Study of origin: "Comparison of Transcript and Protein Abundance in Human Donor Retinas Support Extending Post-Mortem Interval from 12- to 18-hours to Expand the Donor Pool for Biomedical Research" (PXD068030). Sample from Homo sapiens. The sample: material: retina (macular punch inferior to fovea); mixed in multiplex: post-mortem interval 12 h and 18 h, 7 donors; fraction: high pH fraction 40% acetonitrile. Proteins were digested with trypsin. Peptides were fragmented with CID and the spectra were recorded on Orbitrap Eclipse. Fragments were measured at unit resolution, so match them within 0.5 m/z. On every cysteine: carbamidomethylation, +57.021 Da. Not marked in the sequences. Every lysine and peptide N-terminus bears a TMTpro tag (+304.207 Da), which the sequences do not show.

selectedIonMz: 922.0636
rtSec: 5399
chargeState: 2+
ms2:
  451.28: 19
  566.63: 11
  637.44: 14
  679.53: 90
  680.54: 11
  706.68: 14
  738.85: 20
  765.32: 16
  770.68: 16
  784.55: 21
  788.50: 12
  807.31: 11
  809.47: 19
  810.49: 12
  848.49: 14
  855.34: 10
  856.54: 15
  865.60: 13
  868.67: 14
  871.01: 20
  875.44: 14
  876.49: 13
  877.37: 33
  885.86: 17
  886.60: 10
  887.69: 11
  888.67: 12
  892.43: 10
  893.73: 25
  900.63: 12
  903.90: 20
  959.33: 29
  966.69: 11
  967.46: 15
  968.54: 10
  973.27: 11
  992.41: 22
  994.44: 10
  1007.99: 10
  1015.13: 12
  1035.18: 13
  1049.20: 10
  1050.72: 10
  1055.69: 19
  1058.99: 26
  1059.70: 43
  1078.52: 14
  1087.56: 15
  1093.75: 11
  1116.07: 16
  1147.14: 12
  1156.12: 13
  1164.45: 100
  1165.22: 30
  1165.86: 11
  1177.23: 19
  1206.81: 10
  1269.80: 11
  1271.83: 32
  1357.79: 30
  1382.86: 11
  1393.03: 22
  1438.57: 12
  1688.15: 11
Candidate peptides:
- GVLTLSFALADK (highly likely, 90%)
Formula: C73[13C]14H145N15[15N]4O23
Explained intensity: 14%
Source protein: Phosphopentomutase (PGM2, Q96G03)
Taxon: Homo sapiens
Order taken from the database: G1-V2, T4-L5, F7-A8
Peak identities: {"451.28": "y1 +K", "566.63": "y2 +D", "637.44": "y3 +A", "1055.69": "y7", "1269.80": "y9 +TL", "1382.86": "y10 +L", "788.50": "b5", "875.44": "b6 +S", "1093.75": "b8 +FA", "1206.81": "b9 +L", "1393.03": "b11 +AD", "770.68": "b5-H2O"}